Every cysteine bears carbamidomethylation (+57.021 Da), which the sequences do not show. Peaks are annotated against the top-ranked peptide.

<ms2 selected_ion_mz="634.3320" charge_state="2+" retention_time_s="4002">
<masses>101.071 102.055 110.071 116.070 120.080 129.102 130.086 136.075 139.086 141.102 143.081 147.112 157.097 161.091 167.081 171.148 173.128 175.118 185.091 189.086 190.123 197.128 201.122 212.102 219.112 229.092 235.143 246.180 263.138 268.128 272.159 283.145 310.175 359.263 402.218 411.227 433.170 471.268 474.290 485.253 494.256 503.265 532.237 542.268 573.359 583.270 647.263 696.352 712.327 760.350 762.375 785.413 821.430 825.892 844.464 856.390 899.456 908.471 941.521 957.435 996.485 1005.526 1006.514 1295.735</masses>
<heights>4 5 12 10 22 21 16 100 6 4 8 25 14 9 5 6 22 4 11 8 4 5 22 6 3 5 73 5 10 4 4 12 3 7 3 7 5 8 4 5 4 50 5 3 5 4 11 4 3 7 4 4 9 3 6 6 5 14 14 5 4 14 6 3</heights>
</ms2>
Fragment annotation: y1 +K (147.112) | y2 +V (246.180) | y3 +L (359.263) | y4 +D (474.290) | y5 +V (573.359) | y7++ +TM[Oxidation] (411.227) | y8 +S (908.471) | y9 +P (1005.526) | y9++ (503.265) | b2 +YV (263.138) | y1-H2O (129.102) | y1-NH3 (130.086) | y7-H2O++ (402.218) | y9-CH4SO (941.521) | y9-CH4SO++ (471.268) | y9-H2O++ (494.256) | a2 (235.143) | internal PS-CO (157.097) | internal ST-CO (161.091) | internal PS-H2O (167.081) | internal PS (185.091) | internal ST (189.086) | internal VP (197.128) | internal PSTM[Oxidation] (433.170) | internal PSTM[Oxidation]V (532.237) | internal PSTM[Oxidation]VD (647.263) | Y immonium (136.075)
Candidate: YVPSTM[Oxidation]VDLVK
Chance of being right: 0.99
Modifications: oxidation on M6 | Monoisotopic mass: 1266.6530 Da | Mass error: -2.8 ppm | Share of listed intensity explained: 65% | Bonds covered: 8 of 10 | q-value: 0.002 | Order not shown by the fragments: Y1-V2, T5-M6

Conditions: Peptides were produced with trypsin as the protease. Setup: Q Exactive, HCD.